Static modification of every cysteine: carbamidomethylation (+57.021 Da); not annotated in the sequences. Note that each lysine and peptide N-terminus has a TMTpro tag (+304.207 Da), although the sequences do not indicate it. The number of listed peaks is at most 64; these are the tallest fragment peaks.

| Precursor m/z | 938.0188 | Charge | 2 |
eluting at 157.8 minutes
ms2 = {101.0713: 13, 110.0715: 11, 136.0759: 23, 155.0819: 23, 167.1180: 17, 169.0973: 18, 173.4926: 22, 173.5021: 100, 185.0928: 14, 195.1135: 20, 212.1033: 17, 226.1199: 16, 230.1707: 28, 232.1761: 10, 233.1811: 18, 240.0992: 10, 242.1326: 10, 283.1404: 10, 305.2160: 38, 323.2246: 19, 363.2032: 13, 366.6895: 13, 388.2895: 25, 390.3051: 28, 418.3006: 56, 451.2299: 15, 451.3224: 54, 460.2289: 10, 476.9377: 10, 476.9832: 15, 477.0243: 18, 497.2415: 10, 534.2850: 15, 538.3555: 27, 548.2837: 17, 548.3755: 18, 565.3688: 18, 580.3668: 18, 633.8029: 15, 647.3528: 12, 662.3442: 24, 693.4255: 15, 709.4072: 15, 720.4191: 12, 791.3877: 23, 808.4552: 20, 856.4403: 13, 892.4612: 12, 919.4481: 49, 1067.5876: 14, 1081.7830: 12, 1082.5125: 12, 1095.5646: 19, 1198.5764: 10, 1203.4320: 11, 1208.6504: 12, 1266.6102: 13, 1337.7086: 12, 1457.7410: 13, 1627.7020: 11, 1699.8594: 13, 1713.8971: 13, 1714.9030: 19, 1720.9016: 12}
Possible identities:
1. IFQDSAELESK	very high, 99%
Formula: C71[13C]14H137N15[15N]4O27
Theoretical neutral mass: 1874.0282 Da
Precursor error: -2.8 ppm
Source protein: Ribonucleoside-diphosphate reductase subunit M2 (Rrm2, P11157)
Position in protein: 51-61
Neutral mass: 1874.023 Da
Residues the ladder does not order: S5-E7
Matched peaks: 101.0713: imm Q, 305.2160: intact tag, 390.3051: a1, 418.3006: b1, 451.3224: y1, 538.3555: y2, 565.3688: b2, 693.4255: b3, 808.4552: b4, 1067.5876: y7, 1095.5646: b7, 1208.6504: b8, 1337.7086: b9, 1457.7410: y10

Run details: The sample originates from Mus musculus. The protease here was trypsin. Measured on Orbitrap Fusion (HCD).